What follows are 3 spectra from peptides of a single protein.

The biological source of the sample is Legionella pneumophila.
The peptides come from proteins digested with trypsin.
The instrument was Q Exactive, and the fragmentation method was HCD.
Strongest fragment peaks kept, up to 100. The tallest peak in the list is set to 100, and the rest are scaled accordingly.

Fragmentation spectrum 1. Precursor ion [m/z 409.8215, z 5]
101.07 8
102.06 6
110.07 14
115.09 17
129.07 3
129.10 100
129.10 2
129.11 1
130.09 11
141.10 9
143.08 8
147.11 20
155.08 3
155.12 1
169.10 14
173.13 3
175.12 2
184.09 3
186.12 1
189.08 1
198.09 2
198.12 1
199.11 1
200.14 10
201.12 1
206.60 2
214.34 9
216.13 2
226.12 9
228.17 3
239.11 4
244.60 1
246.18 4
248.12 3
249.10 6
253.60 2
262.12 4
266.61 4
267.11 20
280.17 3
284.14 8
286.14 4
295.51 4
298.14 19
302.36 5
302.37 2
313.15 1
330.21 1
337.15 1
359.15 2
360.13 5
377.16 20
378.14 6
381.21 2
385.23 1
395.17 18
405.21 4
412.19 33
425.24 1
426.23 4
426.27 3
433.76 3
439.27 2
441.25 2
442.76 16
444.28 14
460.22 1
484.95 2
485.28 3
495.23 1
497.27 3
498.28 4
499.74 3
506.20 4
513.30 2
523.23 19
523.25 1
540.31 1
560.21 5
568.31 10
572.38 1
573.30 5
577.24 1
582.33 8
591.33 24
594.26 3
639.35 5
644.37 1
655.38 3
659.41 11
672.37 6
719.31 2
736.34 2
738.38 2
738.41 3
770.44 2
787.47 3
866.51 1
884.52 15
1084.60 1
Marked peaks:
- y1 +K, 147.11
- y2 +V, 246.18
- y4 +PT, 444.28
- y5 +K, 572.38
- y6 +S, 659.41
- y6++, 330.21
- y7 +Q, 787.47
- y8 +P, 884.52
- y8++, 442.76
- y8+++, 295.51
- y10 +AE, 1084.60
- y11++ +P, 591.33
- y12++ +K, 655.38
- b2 +HE, 267.11
- b3 +Q, 395.17
- b3++, 198.09
- b4 +Q, 523.23
- b4++, 262.12
- b5 +A, 594.26
- b7 +AA, 736.34
- y1-H2O, 129.10
- y1-NH3, 130.09
- y2-H2O, 228.17
- y4-H2O, 426.27
- y7-NH3, 770.44
- y7-H2O++, 385.23
- y8-H2O, 866.51
- y8-H2O++, 433.76
- y9-H2O++, 498.28
- y11-H2O++, 582.33
- b2-H2O, 249.10
- b3-H2O, 377.16
- b3-NH3, 378.14
- b3-H2O++, 189.08
- b4-NH3, 506.20
- b4-NH3++, 253.60
- b5-NH3, 577.24
- b7-NH3, 719.31
- a2, 239.11
- a4, 495.23
- internal AA-CO, 115.09
- internal PA-CO, 141.10
- internal AA, 143.08
- internal PA, 169.10
- internal TV-CO, 173.13
- internal PQ-CO, 198.12
- internal PT, 199.11
- internal AK, 200.14
- internal TV, 201.12
- internal SK, 216.13
- internal PQ, 226.12
- internal PAE, 298.14
- internal PQS, 313.15
- internal KPAE, 426.23
- internal PQSK, 441.25
- internal PAEPQ, 523.25
- internal PQSKPT, 639.35
- imm. Q, 101.07
- imm. E, 102.06
- imm. H, 110.07
Call: HEQQAAAKPAEPQSKPTVK (high, 99%)

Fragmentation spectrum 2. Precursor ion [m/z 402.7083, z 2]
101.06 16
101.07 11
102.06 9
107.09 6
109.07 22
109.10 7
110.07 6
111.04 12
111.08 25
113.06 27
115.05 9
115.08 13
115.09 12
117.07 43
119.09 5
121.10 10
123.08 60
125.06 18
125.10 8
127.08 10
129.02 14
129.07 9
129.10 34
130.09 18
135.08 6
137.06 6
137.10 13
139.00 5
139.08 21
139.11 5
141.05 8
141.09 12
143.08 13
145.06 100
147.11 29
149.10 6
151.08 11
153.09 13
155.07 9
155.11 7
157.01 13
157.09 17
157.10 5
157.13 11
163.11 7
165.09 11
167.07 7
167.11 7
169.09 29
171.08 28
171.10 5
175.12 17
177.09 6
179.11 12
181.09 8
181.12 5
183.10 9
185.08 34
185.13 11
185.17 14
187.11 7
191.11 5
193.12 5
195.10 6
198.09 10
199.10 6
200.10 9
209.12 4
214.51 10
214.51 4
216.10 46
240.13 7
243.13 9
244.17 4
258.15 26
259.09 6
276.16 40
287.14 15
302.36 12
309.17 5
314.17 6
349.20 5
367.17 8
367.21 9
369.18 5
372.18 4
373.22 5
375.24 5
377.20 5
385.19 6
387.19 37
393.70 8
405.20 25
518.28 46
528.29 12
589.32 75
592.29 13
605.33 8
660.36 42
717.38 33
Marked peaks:
- y1 +K, 147.11
- y2 +E, 276.16
- y3 +E, 405.20
- y4 +I, 518.28
- y5 +A, 589.32
- y6 +A, 660.36
- y7 +G, 717.38
- b2 +SG, 145.06
- b3 +A, 216.10
- b4 +A, 287.14
- y1-H2O, 129.10
- y1-NH3, 130.09
- y2-H2O, 258.15
- y3-H2O, 387.19
- b3-H2O, 198.09
- a2, 117.07
- prec-H2O++, 393.70
- internal GAA, 200.10
- internal AIE, 314.17
- internal IEE, 372.18
- imm. E, 102.06
Call: SGAAIEEK (high, 99%)

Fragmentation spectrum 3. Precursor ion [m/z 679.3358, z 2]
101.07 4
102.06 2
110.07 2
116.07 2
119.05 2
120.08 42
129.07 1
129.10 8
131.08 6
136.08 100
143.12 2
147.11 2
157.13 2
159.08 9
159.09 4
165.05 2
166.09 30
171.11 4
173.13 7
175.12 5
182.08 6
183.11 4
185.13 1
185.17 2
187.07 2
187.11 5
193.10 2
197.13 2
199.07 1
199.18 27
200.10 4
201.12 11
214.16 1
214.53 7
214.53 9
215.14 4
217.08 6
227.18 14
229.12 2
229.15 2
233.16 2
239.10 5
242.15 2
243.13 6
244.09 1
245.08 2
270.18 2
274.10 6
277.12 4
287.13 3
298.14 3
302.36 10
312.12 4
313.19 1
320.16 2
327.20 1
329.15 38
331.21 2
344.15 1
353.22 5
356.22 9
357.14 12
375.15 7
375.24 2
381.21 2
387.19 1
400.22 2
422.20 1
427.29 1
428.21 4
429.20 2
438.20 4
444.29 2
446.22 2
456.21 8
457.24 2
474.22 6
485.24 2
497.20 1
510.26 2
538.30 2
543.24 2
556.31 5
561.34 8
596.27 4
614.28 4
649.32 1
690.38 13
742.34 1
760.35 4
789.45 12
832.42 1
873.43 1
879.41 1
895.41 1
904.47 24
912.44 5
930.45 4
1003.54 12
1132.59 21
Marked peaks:
- y1 +F, 166.09
- y2 +Y, 329.15
- y3 +V, 428.21
- y4 +G, 485.24
- b2 +SA, 159.08
- b3 +D, 274.10
- b4 +T, 375.15
- b5 +V, 474.22
- b8 +SAQ, 760.35
- b9 +I, 873.43
- b10 +G, 930.45
- b4-H2O, 357.14
- b5-H2O, 456.21
- b6-H2O, 543.24
- b7-H2O, 614.28
- b8-H2O, 742.34
- b10-H2O, 912.44
- a2, 131.08
- a5, 446.22
- internal IG-CO, 143.12
- internal IG, 171.11
- internal TV-CO, 173.13
- internal TV-H2O, 183.11
- internal AD, 187.07
- internal VS, 187.11
- internal DT-H2O, 199.07
- internal AQ, 200.10
- internal TV, 201.12
- internal QI-CO, 214.16
- internal DT, 217.08
- internal QI, 242.15
- internal IGV, 270.18
- internal SAQ, 287.13
- internal AQI, 313.19
- internal GVY, 320.16
- internal ADTV, 387.19
- internal SAQI, 400.22
- imm. Q, 101.07
- imm. F, 120.08
- imm. Y, 136.08
Call: SADTVSAQIGVYF (high, 99%)

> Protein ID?
UPF0422 protein lpg2959 (lpg2959, Q5ZRC3).

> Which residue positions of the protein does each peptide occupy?
HEQQAAAKPAEPQSKPTVK (60-78), SGAAIEEK (79-86), SADTVSAQIGVYF (518-530).

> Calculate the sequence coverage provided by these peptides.
40 of its 530 residues (8%).